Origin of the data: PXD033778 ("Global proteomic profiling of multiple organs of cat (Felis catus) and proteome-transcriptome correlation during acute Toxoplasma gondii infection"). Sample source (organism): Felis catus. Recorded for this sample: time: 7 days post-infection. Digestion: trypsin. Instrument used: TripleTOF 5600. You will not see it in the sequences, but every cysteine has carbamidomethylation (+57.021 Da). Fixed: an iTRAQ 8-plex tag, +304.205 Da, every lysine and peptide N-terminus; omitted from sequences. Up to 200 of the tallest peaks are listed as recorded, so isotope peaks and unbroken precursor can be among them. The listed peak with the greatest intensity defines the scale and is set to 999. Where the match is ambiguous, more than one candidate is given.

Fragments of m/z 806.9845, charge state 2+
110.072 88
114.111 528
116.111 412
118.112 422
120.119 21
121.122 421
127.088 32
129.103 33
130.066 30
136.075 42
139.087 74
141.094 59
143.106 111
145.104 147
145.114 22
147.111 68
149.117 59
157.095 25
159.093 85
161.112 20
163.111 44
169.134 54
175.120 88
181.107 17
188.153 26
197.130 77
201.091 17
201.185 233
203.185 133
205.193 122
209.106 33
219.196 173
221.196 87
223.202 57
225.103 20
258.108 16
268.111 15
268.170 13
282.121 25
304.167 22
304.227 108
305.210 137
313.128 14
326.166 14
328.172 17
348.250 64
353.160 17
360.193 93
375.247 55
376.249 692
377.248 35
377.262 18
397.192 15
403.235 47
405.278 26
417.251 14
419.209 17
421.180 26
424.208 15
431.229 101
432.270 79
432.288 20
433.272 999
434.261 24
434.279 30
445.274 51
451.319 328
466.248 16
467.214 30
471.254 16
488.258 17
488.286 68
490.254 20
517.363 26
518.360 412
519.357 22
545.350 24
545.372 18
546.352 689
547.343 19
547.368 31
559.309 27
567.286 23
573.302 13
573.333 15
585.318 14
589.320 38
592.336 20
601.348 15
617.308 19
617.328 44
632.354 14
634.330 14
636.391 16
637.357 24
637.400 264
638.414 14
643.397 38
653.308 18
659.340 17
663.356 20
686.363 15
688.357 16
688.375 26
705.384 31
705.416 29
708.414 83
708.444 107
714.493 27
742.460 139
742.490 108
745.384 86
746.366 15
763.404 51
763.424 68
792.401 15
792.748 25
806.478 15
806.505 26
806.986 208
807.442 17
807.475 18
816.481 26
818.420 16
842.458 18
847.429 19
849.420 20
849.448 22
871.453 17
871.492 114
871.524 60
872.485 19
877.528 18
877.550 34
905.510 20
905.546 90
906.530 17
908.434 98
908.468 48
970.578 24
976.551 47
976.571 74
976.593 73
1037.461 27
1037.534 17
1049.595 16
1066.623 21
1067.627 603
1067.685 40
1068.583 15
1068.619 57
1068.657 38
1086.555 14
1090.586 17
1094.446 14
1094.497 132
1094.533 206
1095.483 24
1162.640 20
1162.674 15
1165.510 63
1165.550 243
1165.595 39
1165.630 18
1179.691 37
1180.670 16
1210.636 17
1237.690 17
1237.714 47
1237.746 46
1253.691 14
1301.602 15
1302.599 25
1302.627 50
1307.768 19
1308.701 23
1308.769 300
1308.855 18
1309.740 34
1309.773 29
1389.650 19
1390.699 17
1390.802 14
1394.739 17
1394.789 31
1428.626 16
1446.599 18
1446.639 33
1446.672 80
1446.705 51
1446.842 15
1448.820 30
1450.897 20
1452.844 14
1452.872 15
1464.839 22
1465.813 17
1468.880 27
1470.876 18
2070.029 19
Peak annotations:
m/z 451.319: y1
m/z 637.400: y2
m/z 708.444: y3
m/z 871.492: y4
m/z 970.578: y5
m/z 1067.627: y6
m/z 1237.714: y8
m/z 376.249: b1
m/z 433.272: b2
m/z 546.352: b3
m/z 643.397: b4
m/z 742.490: b5
m/z 905.546: b6
m/z 976.571: b7
m/z 1162.674: b8
m/z 348.250: a1
m/z 405.278: a2
m/z 518.360: a3
m/z 877.550: a6
m/z 806.986: precursor++
m/z 169.134: internal-PV-CO
m/z 197.130: internal-PV
m/z 360.193: internal-PVY
m/z 431.229: internal-PVYA
m/z 617.308: internal-PVYAW
m/z 136.075: Y immonium
m/z 159.093: W immonium
m/z 114.111: reporter ion
m/z 116.111: reporter ion
m/z 118.112: reporter ion
m/z 120.119: reporter ion
m/z 121.122: reporter ion
m/z 434.279: b2 isotope
Top hit: AGIPVYAWK
Estimated probability: 0.99
Mods: only the fixed ones
Elemental formula: C64[13C]14H121N17[15N]2O17
Monoisotopic mass: 1611.9598 Da
Precursor error: -3.3 ppm
Matched intensity: 52%
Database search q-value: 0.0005
Protein: S-adenosyl-L-homocysteine hydrolase NAD binding domain-containing protein (AHCY, A0ABI7Z0G6)
Taxon: Felis catus
Measured neutral mass: 1611.954 Da
Order taken from the database: none